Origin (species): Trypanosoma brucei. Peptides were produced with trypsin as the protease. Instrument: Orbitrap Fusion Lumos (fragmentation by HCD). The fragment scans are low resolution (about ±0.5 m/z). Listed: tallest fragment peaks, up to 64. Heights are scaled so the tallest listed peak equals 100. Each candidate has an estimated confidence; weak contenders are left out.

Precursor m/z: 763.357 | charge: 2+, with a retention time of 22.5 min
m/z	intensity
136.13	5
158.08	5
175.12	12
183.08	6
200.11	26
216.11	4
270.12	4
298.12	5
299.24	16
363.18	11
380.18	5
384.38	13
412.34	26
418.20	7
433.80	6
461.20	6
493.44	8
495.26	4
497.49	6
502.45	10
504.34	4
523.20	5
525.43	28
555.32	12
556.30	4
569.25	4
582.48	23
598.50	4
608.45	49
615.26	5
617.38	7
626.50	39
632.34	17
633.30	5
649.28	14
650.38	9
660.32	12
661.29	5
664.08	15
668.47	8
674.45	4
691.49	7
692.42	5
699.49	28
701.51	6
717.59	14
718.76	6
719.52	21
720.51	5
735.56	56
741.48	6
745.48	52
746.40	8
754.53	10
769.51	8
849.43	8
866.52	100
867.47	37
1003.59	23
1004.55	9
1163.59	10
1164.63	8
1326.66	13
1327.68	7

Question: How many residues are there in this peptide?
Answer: Residue count: 12.

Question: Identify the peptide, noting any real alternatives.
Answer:
  AQYC[Carbamidomethyl]HPTLHNER 99%

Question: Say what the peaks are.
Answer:
866.52 → y7
867.47 → y7 iso1
200.11 → b2
1003.59 → y8
582.48 → y9^2
632.34 → a5
664.08 → y10^2
1326.66 → y10
175.12 → y1
555.32 → y4
660.32 → b5
363.18 → b3
1163.59 → y9
502.45 → y8^2
754.53 → p-H2O^2
1004.55 → y8 iso1
493.44 → y8-H2O^2
769.51 → y6
849.43 → y7-NH3
1164.63 → y9 iso1
668.47 → y5
418.20 → y3
1327.68 → y10 iso1
183.08 → b2-NH3
433.80 → y7^2
661.29 → b5 iso1
158.08 → y1-NH3
523.20 → b4
136.13 → immonium Y
556.30 → y4 iso1
495.26 → a4

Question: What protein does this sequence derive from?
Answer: Uncharacterized protein (Tb11.01.3490, Q383B8), residues 72 to 83.

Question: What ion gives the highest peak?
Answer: Ion: y7. m/z: 866.52. Corresponds to the last 7 residues (PTLHNER), charge 1+.

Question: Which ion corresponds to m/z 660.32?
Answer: The peak at m/z 660.32 belongs to b5, i.e. the first 5 residues (AQYCH), charge 1+.